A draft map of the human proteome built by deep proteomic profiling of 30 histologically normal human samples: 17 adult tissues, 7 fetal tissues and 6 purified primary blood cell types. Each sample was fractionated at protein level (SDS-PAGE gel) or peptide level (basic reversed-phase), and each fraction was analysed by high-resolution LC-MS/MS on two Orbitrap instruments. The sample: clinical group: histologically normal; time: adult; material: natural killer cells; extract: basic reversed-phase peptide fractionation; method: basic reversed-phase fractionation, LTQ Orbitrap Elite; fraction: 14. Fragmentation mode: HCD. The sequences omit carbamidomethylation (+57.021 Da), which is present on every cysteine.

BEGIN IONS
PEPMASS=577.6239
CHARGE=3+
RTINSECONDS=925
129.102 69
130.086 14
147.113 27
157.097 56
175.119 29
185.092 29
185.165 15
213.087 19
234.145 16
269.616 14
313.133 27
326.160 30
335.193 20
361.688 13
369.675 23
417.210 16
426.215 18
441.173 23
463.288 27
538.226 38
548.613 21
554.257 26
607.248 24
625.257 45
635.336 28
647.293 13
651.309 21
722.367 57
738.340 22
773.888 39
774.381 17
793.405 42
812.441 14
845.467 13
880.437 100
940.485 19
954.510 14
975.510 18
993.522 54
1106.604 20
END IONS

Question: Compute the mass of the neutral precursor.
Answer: In daltons, 1729.850, from (m/z − 1.00728) × 3.

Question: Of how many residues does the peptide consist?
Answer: Its length is 17 residues.

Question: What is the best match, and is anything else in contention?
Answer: SPDSTHLLSASGDKTSK (confidence 99%)

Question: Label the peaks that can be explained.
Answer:
- y1-H2O, 129.102
- y1-NH3, 130.086
- y1, 147.113
- a2, 157.097
- b2, 185.092
- internal-PD, 213.087
- y2, 234.145
- b6 2+, 313.133
- y3, 335.193
- y7 2+, 361.688
- b7 2+, 369.675
- b8-H2O 2+, 417.210
- b8 2+, 426.215
- internal-DSTH, 441.173
- y4, 463.288
- internal-PDSTH, 538.226
- y16 3+, 548.613
- b6-H2O, 607.248
- b6, 625.257
- y6, 635.336
- internal-PDSTHL, 651.309
- y7, 722.367
- b7, 738.340
- y15 2+, 773.888
- y8, 793.405
- y9, 880.437
- y10-H2O, 975.510
- y10, 993.522
- y11, 1106.604